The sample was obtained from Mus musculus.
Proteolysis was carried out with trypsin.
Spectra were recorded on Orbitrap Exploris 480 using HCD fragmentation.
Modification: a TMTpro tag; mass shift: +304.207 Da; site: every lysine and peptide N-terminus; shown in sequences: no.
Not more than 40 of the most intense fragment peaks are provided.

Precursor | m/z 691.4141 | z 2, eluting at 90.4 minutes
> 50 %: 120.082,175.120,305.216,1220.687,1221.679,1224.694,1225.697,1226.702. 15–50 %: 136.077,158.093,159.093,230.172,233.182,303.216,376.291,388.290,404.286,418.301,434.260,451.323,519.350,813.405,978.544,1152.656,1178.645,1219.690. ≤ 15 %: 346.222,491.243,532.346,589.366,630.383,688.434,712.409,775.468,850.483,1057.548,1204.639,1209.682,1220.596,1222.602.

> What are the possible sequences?
VQGVSFTALR [99%]

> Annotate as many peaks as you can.
mz,ion
120.082,imm F
158.093,y1-NH3
175.120,y1
305.216,intact tag
376.291,a1
404.286,b1
532.346,b2
589.366,b3
688.434,b4
775.468,b5
850.483,y8
978.544,y9

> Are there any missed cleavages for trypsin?
There are none.

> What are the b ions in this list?
b1, b2, b3, b4 and b5.

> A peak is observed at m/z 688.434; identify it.
m/z 688.434 represents b4, namely the first 4 residues (VQGV), charge 1+.